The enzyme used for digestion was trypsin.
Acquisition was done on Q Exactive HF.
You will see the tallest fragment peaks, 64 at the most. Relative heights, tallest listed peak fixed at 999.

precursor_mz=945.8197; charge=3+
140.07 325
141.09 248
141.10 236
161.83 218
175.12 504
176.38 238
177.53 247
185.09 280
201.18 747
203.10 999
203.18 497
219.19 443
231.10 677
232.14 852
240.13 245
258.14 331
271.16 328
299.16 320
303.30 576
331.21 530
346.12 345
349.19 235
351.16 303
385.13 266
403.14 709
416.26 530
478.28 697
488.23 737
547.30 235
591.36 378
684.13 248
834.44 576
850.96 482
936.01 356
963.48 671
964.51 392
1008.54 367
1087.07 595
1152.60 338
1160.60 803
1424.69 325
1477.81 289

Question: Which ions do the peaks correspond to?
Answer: 175.12: y1 | 203.10: a2 | 231.10: b2 | 232.14: y2 | 331.21: y3 | 346.12: b3 | 385.13: b4-H2O | 403.14: b4 | 478.28: y4 | 591.36: y5 | 834.44: y7 | 850.96: y12 2+ | 936.01: y14 2+ | 963.48: y8 | 1087.07: y18 2+ | 1160.60: y19 2+

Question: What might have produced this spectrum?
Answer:
1) TEDGIFGTSGGIGFTK[+304.2054]ENELFVGR, 0.99

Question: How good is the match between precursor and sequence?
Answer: The theoretical value, m/z 945.8204, yields a relative error of -0.7 ppm.

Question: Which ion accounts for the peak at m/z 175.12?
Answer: It is y1 at m/z 175.12: the last residue (R), charge 1+.

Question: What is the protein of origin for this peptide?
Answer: Photosystem II 22 kDa protein, chloroplastic (CFC21_048930, A0A9R1K2T9), residues 80 to 103; number of other genes with the same peptide: 2.

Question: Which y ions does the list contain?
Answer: y1, y2, y3, y4, y5, y7, y8, y12, y14, y18 and y19.